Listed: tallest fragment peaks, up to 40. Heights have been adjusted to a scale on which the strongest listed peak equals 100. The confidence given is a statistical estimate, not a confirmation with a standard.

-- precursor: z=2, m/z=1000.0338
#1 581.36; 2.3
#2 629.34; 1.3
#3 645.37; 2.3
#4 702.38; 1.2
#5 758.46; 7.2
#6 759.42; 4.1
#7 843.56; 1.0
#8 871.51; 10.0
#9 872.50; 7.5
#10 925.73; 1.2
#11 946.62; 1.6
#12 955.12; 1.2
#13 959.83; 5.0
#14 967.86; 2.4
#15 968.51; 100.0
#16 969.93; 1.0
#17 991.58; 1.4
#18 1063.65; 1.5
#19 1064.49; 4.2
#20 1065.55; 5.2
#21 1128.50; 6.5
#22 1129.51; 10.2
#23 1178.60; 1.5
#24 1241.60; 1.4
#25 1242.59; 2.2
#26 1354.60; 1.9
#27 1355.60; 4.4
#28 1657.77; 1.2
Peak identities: {"645.37": "y_5", "629.34": "b_4", "758.46": "b_5", "968.51": "b_7", "1354.60": "b_10", "871.51": "b_6 or y_7", "759.42": "b_5 M+1"}
Best match: (+229.16)-LNTAEIPC(+57.02)PEPIM(+15.99)LR [0.90]
Modifications: a TMT 6/10/11-plex tag on the N-terminus, carbamidomethylation on C8 and oxidation on M13; Calculated monoisotopic mass: 1998.0481 Da; Intensity explained: 66%; Backbone bonds with an ion: 4 of 14; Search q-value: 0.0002; From protein: Serine/threonine-protein kinase RIO1 (RIOK1, Q9BRS2); Species: Homo sapiens; Measured neutral mass: 1998.053 Da; Order taken from the database: L1-A4, I6-P7, C8-E10, P11-R15

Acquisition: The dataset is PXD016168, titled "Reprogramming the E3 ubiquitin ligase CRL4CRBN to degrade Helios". Species of origin: Homo sapiens. Sample details: run type: fraction series; strain: Jurkat; material: cells; health: T-cell acute lymphoblastic leukemia cell line; time: 4 hours; tmt channels: vehicle (DMSO) x3, ALV1 1 µM, ALV2 1 µM; fraction: 3. Digestion enzyme: trypsin. Mass spectrometer Orbitrap Fusion Lumos, fragmentation CID. Fragment m/z values are accurate only to about 0.5.